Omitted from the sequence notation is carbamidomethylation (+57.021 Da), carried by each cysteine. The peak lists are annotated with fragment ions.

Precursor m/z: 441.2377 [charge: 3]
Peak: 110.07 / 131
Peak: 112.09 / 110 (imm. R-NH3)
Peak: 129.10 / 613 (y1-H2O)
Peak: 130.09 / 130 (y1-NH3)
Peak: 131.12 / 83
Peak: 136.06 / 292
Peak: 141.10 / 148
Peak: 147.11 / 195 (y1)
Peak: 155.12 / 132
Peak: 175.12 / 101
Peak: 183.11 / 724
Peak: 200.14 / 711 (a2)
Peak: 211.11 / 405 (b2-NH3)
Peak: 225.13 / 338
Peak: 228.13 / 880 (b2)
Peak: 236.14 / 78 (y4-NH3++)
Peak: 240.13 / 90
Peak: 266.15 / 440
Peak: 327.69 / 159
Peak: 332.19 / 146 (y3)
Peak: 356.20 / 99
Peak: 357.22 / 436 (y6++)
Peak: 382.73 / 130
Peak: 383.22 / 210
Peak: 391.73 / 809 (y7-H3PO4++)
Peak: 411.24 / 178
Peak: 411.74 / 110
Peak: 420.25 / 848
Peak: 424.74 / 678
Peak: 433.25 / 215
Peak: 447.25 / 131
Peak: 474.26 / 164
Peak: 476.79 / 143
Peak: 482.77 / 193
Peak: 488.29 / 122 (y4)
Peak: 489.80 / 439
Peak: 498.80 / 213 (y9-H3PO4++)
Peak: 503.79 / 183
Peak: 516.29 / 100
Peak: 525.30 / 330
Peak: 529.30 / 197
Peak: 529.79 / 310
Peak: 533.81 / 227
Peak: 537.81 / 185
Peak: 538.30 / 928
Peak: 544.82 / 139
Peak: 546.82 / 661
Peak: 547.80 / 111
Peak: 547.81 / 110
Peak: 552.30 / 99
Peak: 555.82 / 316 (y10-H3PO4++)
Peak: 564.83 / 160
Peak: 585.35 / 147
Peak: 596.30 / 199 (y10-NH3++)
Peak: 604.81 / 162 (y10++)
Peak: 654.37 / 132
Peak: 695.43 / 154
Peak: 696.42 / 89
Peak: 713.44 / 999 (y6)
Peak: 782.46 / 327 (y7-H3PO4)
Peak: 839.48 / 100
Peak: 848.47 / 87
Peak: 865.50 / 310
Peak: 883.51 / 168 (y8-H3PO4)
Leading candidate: LNLTS[+79.9663]PKRGQK - 0.99
Modified residues: phosphorylation on S5
Precursor mass error: -0.2 ppm
Bonds covered: 6 of 10
From protein: Ankyrin repeat and KH domain-containing protein 1 (ANKHD1, Q8IWZ3)
Location: 1675-1685
Taxon: Homo sapiens
Precursor neutral mass: 1320.691 Da
Order not fixed by the main ion series: L3-S5, P6-K7, G9-Q10

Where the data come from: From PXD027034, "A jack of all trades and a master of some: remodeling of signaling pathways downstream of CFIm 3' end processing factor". Organism(s): Homo sapiens. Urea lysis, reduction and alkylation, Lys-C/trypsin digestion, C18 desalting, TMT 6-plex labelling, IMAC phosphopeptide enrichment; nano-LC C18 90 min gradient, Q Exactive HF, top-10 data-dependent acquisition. Measured on Q Exactive HF.